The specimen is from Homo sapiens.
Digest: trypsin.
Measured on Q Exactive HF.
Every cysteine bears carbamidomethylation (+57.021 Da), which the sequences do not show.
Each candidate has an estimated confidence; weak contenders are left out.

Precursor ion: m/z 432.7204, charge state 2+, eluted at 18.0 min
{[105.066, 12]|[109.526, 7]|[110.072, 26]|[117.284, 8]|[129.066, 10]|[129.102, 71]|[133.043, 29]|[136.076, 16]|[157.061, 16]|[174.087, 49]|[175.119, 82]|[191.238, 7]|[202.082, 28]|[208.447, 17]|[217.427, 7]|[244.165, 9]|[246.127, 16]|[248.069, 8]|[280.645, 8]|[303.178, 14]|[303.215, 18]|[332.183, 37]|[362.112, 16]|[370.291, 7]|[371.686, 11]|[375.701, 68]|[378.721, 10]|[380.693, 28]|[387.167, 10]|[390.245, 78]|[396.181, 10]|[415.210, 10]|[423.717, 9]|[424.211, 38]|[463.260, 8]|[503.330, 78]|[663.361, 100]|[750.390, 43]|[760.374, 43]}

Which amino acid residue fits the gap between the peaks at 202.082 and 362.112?
A difference of 160.030 is observed; it matches cysteine (C) with carbamidomethylation, residue mass 160.031.

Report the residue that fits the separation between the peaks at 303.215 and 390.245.
The two peaks differ by 87.030; this matches serine (S), residue mass 87.032.

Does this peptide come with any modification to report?
No.

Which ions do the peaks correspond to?
ion	m/z
y1	175.119
y2	303.215
y3	390.245
y4	503.330
y5	663.361
y5^2+	332.183
y6	750.390
y6^2+	375.701
b2	202.082
b3	362.112
a2	174.087
parent-18^2+	423.717
parent-17^2+	424.211
internal-SC	248.069
Imm-C(cam)	133.043

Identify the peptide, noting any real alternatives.
NSCISKR, probability 99%

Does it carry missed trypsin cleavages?
Missed cleavage count: 1; located after K6.

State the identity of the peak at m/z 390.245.
m/z 390.245 is identified as y3, representing the last 3 residues (SKR), charge 1+.

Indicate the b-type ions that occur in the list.
b2 and b3.

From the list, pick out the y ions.
y1, y2, y3, y4, y5 and y6.